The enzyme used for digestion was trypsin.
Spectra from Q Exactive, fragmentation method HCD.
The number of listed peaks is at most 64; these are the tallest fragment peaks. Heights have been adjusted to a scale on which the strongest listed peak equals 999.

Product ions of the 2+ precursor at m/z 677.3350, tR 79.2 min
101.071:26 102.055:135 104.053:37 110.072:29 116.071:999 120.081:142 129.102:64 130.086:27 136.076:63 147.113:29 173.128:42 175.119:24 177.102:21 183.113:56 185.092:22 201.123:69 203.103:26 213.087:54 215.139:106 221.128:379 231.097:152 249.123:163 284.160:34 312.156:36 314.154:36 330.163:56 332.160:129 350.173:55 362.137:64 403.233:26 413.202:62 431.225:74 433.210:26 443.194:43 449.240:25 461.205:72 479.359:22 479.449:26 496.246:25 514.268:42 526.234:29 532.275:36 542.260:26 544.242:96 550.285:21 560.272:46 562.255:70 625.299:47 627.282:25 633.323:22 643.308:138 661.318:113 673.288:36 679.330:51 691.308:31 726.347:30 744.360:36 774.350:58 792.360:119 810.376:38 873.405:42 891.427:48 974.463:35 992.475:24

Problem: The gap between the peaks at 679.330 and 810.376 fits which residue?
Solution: Peak-to-peak difference 131.046; matches methionine (M), residue mass 131.040.

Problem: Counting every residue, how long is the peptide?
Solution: A total of 12 residues.

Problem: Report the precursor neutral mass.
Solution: The value is 1352.655 Da, the product of (m/z − 1.00728) and 2.

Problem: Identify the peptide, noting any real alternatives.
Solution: TFTVTEMVTEVP
Chance of being right: 0.99

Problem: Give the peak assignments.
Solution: y1+ = 116.071, a2+ = 221.128, b2+ = 249.123, internal TE = 231.097, imm. F = 120.081, imm. E = 102.055, b3-H2O+ = 332.160, b7-H2O+ = 792.360, b6-H2O+ = 661.318, y2+ = 215.139, b4-H2O+ = 431.225, internal VTEM = 461.205, internal TV = 201.123, internal TEM = 362.137, internal TV-H2O = 183.113, internal VTE = 330.163, b3+ = 350.173, internal TE-H2O = 213.087, b6+ = 679.330, b8-H2O+ = 891.427, internal TV-CO = 173.128, b7+ = 810.376, imm. M = 104.053, b5-H2O+ = 532.275, internal VTE-H2O = 312.156, internal TE-CO = 203.103, b4+ = 449.240, b9-H2O+ = 992.475, b5+ = 550.285

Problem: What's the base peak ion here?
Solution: m/z 116.071 corresponds to y1+, i.e. the last residue (P), charge 1+.

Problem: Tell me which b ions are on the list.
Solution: b2, b3, b4, b5, b6 and b7.

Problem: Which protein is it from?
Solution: Immunoglobulin G-binding protein G (spg, P06654, Streptococcus sp.), residues 347 to 358.